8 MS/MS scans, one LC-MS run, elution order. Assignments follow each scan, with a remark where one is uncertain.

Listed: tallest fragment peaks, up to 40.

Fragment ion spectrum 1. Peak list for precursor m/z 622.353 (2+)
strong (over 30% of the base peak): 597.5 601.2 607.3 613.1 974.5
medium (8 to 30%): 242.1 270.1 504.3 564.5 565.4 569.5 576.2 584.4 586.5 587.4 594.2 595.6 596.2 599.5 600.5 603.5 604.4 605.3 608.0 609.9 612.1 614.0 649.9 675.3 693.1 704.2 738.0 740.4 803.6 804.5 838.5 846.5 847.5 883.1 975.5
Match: unassigned

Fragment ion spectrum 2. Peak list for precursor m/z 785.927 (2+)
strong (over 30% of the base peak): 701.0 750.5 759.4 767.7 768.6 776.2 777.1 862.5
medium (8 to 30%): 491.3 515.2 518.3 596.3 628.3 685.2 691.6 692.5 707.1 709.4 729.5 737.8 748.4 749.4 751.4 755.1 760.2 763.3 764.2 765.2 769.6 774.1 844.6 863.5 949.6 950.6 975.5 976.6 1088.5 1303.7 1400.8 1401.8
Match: not identified

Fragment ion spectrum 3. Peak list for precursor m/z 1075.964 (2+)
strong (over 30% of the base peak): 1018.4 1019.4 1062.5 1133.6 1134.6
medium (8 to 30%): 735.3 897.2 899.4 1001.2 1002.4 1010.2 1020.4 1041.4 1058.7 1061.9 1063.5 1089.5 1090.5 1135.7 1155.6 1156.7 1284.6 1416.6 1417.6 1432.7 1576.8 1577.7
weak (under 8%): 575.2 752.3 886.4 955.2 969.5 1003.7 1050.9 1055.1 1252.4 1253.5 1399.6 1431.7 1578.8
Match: THWVIDFYAPWC(+57.02)GPC(+57.02)QN
Estimated confidence: high, 90%
Elemental formula: C99H131N25O26S2 | Order taken from the database: T1-D6, P10-W11, G13-Q16
Assignments:
575.2  y5
735.3  y6
752.3  b6
899.4  b7
1010.2  b16(2+)
1018.4  y8
1019.4  y8 iso1
1062.5  b8
1063.5  b8 iso1
1089.5  y9
1090.5  y9 iso1
1133.6  b9
1134.6  b9 iso1
1252.4  y10
1253.5  y10 iso1
1399.6  y11
1416.6  b11
1417.6  b11 iso1
1576.8  b12
1577.7  b12 iso1

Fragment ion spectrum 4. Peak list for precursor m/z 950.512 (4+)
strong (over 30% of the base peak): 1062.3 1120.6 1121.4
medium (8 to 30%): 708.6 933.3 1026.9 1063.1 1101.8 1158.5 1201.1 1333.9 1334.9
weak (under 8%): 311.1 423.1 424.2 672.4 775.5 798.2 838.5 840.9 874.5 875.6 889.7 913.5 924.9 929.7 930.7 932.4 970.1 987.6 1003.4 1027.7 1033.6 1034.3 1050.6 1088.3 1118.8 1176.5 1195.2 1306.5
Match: none found

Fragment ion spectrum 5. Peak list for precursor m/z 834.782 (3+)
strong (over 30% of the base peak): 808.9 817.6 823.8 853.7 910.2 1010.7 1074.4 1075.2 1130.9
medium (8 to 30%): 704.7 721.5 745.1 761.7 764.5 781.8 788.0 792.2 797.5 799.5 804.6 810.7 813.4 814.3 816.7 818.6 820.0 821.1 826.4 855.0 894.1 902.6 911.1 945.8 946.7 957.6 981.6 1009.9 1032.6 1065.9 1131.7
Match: (+57.02)-GQIQEAIALINSLHPELLDTNR
Estimated confidence: very low, 25%
Could also be: none of these - moderate, 75%
Assignments:
761.7  y13(2+)
797.5  b7
853.7  y15(2+)
910.2  y16(2+)
945.8  y17(2+)
957.6  y8
981.6  b9
1074.4  y19(2+)
1130.9  y20(2+)

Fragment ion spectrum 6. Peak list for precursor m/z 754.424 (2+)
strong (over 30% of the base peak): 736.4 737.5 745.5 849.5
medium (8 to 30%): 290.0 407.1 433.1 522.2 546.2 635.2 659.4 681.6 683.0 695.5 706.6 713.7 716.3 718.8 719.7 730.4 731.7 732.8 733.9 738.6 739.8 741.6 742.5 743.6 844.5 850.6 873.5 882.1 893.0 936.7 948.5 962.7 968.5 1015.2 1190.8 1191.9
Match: (+57.02)-FLDLLLTLDYPK
Estimated confidence: moderate, 70%
Could also be: none of these - very low, 30%
Assignments:
407.1  y3
433.1  b3
522.2  y4
546.2  b4
635.2  y5
659.4  b5
736.4  y6
737.5  y6 iso1
745.5  prec-18(2+)
849.5  y7
850.6  y7 iso1
873.5  b7
962.7  y8
968.5  b8-18
1190.8  y10
1191.9  y10 iso1

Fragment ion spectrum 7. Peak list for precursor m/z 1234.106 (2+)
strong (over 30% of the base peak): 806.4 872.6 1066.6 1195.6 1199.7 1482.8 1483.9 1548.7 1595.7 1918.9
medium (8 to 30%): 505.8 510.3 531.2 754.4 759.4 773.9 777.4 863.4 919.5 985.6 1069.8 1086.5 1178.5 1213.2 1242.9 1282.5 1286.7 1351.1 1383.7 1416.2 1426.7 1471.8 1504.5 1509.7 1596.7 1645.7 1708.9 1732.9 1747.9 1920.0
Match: (+57.02)-WFSAPLLLEASEFLAEDSQEK
Estimated confidence: moderate, 70%
Could also be: none of these - very low, 30%
Assignments:
531.2  b4-18
759.4  b6
806.4  y7
872.6  b7
919.5  y8
985.6  b8
1066.6  y9
1178.5  y10-17
1195.6  y10
1282.5  y11
1383.7  b12-18
1482.8  y13
1483.9  y13 iso1
1548.7  b13
1595.7  y14
1596.7  y14 iso1
1708.9  y15
1732.9  b15
1918.9  y17
1920.0  y17 iso1

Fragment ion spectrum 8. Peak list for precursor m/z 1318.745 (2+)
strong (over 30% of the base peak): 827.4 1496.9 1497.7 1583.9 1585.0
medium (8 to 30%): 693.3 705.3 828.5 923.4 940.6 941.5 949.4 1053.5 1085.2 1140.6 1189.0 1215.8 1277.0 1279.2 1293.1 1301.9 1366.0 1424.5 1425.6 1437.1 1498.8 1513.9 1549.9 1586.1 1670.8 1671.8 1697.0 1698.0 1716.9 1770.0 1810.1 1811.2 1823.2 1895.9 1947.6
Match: (+57.02)-DQAVENILLSPLVVASSLGLVSLGGK
Estimated confidence: very low, 30%
Could also be: none of these - moderate, 70%
Assignments:
827.4  b7
828.5  b7 iso1
923.4  b8-17
940.6  b8
1053.5  b9
1140.6  b10
1496.9  y16
1497.7  y16 iso1
1583.9  y17
1585.0  y17 iso1
1697.0  y18
1698.0  y18 iso1
1810.1  y19
1811.2  y19 iso1

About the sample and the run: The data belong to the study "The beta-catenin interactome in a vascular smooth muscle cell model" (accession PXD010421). The sample under study is from Rattus norvegicus. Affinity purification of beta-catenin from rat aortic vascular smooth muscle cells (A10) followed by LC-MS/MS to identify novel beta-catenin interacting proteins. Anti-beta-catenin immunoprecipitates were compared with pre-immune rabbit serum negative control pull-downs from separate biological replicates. Conditions of this sample: strain: A10 (ATCC CRL-1476); material: aortic vascular smooth muscle cells; medium: high glucose DMEM with 10% fetal bovine serum; treatment: rabbit serum control pull-down; extract: immunoprecipitate eluate. The peptides result from digestion with trypsin. Instrument: LTQ Orbitrap Elite, CID. Fragment m/z values are accurate only to about 0.5.